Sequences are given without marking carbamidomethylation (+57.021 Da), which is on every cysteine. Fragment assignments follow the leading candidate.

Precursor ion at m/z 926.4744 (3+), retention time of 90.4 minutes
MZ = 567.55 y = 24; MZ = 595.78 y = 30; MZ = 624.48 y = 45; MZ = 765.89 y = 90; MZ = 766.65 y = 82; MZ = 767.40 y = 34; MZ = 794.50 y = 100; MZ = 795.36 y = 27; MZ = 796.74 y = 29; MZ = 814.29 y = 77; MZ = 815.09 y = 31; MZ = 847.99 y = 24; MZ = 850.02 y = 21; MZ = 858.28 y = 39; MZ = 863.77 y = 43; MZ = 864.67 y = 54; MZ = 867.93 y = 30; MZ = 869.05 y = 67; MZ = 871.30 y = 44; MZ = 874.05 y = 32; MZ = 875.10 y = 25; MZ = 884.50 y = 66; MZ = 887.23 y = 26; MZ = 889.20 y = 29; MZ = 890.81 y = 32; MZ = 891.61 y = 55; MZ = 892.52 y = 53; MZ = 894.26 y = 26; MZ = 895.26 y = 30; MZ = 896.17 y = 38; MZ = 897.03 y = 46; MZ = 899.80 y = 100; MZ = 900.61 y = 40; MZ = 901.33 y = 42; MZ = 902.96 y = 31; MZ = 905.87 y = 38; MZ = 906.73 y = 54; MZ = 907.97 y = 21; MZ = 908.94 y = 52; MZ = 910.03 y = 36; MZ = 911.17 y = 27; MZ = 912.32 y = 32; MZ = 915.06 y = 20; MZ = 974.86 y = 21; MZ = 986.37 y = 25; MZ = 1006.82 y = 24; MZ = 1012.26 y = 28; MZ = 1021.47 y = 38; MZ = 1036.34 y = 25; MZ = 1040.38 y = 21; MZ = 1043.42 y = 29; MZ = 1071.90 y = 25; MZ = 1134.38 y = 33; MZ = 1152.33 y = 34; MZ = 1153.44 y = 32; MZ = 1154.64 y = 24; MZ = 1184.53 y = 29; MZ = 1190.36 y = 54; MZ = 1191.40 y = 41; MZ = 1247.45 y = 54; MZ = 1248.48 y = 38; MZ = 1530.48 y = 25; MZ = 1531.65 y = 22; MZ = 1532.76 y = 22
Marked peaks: no assignments
Assignment: unknown

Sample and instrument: The digestion used trypsin. Fragmentation mode: CID. The fragment scans are low resolution (about ±0.5 m/z).